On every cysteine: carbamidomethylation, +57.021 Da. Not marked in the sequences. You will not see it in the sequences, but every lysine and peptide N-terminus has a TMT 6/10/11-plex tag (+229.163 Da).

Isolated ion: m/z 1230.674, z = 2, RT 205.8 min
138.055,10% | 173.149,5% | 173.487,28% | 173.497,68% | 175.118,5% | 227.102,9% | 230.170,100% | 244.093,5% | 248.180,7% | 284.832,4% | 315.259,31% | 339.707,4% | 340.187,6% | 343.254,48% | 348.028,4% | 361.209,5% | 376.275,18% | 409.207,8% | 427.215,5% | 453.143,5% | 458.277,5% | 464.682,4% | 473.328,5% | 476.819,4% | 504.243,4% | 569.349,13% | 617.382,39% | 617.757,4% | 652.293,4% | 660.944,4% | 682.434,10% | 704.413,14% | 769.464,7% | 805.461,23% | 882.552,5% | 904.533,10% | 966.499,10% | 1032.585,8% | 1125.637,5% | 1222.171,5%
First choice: IPEISIQDMTAQVTSPSGK
Confidence in the match: 0.99
Could also be: none
Elemental formula: C101[13C]8H184N24[15N]2O35S
Protein: Filamin A, alpha (FLNA, A0A0B8RSX6)
Residues: 2158-2176
Measured neutral mass: 2459.333 Da
Order taken from the database: P2-E3, Q7-D8, M9-A11, P16-G18
Explained peaks: y1 376.275 | y4 617.382 | y5 704.413 | y6 805.461 | y7 904.533 | y8 1032.585 | b1 343.254 | b3 569.349 | b4 682.434 | b5 769.464 | b6 882.552 | b8 1125.637 | a1 315.259 | precursor-NH3++ 1222.171 | internal PE 227.102 | internal QD 244.093 | internal PEI 340.187 | cleaved tag 230.170

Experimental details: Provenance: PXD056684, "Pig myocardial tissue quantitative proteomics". The origin of the sample is Sus scrofa domesticus. Enzymatic digestion was performed using trypsin. The spectra come from Orbitrap Fusion, and fragmentation was by HCD.